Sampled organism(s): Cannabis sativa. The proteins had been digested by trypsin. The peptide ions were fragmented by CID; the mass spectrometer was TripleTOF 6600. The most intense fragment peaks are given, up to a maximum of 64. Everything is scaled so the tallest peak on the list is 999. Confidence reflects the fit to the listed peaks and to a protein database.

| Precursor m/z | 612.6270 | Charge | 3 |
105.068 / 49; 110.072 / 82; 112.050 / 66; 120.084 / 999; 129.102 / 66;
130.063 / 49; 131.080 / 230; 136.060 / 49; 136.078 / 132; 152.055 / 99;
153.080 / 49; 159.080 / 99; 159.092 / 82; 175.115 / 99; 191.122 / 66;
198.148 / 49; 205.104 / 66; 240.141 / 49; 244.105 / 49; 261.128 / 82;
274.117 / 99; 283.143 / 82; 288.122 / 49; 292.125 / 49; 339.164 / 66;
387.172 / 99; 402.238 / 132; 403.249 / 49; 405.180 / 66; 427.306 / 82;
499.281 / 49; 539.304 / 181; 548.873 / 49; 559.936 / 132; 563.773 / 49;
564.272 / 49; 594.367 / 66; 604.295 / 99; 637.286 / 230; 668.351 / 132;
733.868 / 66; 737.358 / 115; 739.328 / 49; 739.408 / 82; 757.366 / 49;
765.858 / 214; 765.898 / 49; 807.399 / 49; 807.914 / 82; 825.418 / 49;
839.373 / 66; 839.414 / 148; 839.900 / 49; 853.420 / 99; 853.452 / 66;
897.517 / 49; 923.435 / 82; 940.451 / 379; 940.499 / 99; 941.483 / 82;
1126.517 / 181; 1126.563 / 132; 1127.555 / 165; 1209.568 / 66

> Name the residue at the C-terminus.
R, that is, arginine.

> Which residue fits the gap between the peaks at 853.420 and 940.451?
The match is serine (S): gap 87.031, residue mass 87.032.

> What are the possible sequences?
SAFGSIM(ox)WSNAEHQVR [0.99]

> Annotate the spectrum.
110.07 is imm(H); 120.08 is imm(F); 131.08 is a2; 159.08 is b2; 159.09 is imm(W); 175.12 is y1; 261.13 is internal IM(ox); 274.12 is internal WS; 292.13 is internal FGS; 402.24 is y3; 405.18 is internal GSIM(ox); 539.30 is y4; 559.94 is y14^3+; 563.77 is y9^2+; 564.27 is y9^2+ M+1; 637.29 is y10^2+; 668.35 is y5; 737.36 is y12^2+; 739.41 is y6; 757.37 is y13-17^2+; 765.86 is y13^2+; 807.40 is y14-64^2+; 807.91 is y14-64^2+ M+1; 839.37 is y14^2+; 853.42 is y7; 923.44 is y8-17; 940.45 is y8; 1126.52 is y9; 1209.57 is y10-64